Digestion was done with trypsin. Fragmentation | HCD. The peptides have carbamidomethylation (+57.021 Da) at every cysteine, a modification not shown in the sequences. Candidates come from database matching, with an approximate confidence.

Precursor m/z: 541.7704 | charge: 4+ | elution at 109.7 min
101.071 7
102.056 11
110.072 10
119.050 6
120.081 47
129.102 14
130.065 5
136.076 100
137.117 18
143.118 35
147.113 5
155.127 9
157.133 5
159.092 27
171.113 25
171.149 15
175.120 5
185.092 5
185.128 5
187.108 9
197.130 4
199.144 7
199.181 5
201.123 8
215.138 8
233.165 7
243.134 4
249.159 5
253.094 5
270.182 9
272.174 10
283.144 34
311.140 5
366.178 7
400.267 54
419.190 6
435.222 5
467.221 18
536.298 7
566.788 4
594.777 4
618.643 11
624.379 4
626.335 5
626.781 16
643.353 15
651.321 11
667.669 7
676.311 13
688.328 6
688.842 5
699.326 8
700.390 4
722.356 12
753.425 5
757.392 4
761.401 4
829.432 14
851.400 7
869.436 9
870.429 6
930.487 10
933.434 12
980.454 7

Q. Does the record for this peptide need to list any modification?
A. Yes. To report: deamidation on N4.

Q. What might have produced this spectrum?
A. YFLN[+0.9840]HIDQTTTWQDPRK (confidence 0.85) / YFLNHIDQTTTWQDPRK via the M+1 peak (confidence 0.10)
Either deamidation, or the instrument picked a heavier isotope.

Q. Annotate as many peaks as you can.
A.
m/z 101.071: Imm-Q
m/z 110.072: Imm-H
m/z 120.081: Imm-F
m/z 129.102: y1-H2O
m/z 136.076: Imm-Y
m/z 147.113: y1
m/z 159.092: Imm-W
m/z 253.094: int. N[+0.9840]H
m/z 283.144: a2
m/z 311.140: b2
m/z 366.178: int. LN[+0.9840]H
m/z 400.267: y3
m/z 566.788: y9 2+
m/z 618.643: y15 3+
m/z 643.353: y5
m/z 667.669: y16 3+
m/z 676.311: b5
m/z 688.328: y11 2+
m/z 829.432: y6
m/z 930.487: y7

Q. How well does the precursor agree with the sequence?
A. The m/z should be 541.7669 in theory, so the error is +6.4 ppm.